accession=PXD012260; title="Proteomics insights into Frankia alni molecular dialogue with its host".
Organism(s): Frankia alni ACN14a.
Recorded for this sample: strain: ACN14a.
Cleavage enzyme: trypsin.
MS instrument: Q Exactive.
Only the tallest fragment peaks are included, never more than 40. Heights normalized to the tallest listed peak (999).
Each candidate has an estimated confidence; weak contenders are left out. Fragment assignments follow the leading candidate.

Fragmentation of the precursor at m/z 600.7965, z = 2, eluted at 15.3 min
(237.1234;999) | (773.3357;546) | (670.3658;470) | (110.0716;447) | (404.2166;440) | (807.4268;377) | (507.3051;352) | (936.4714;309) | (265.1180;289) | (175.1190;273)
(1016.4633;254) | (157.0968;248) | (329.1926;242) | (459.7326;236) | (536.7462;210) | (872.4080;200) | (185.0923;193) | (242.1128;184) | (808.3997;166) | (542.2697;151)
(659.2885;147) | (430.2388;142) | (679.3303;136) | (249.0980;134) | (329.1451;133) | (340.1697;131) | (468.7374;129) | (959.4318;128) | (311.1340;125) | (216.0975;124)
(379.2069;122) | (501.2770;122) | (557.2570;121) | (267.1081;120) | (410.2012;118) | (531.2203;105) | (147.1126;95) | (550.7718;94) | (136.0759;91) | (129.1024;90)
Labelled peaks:
* 147.1126 = y(1) +K
* 507.3051 = y(4) +GFR
* 670.3658 = y(5) +Y
* 807.4268 = y(6) +H
* 404.2166 = y(6)^2+
* 936.4714 = y(7) +E
* 468.7374 = y(7)^2+
* 265.1180 = b(2) +TY
* 531.2203 = b(4) +EH
* 129.1024 = y(1)-H2O
* 459.7326 = y(7)-H2O^2+
* 237.1234 = a(2)
* 249.0980 = int. EH-H2O
* 267.1081 = int. EH
* 110.0716 = imm(H)
* 136.0759 = imm(Y)
Candidate peptides:
1) TYEHYGFRK - confident, 99%
Monoisotopic mass: 1199.5724 Da
Share of listed intensity explained: 52%
Bond coverage: 5 of 8
From protein: Glucose-1-phosphate cytidylyltransferase (CDP-glucose pyrophosphorylase) (FRAAL6241, Q0RCG1)
Observed mass: 1199.578 Da
Another precursor seems to contribute: SPGSVGGC[+57.0215]ATPGR [z=2] - y(1) 175.1190, b(2) 185.0923, b(3) 242.1128, b(4) 329.1451, y(3) 329.1926, y(4) 430.2388, y(5) 501.2770